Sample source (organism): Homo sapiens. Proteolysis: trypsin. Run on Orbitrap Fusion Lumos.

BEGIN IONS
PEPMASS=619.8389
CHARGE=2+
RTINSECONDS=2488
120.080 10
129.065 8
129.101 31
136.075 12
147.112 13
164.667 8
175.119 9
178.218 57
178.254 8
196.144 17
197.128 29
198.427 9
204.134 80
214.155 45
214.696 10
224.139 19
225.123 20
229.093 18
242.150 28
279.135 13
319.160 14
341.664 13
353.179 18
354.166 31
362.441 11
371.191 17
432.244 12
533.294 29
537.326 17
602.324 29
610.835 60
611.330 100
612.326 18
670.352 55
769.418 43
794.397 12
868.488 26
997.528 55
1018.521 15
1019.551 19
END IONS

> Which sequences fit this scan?
QLEVVHTLDGK 0.99

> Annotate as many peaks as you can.
precursor-NH3^2 at 611.33, y2 at 204.13, precursor-H2O^2 at 610.84, y6 at 670.35, y9 at 997.53, a2 at 214.16, y7 at 769.42, b3-NH3 at 354.17, y1-H2O at 129.10, y5 at 533.29, b2 at 242.15, y8 at 868.49, b2-NH3 at 225.12, b2-H2O at 224.14, b3-H2O at 353.18, b3 at 371.19, b9-NH3 at 1018.52, y3 at 319.16, y1 at 147.11, y4 at 432.24

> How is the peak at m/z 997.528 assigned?
The ion y9 gives the peak at m/z 997.528; it corresponds to the last 9 residues (EVVHTLDGK), charge 1+.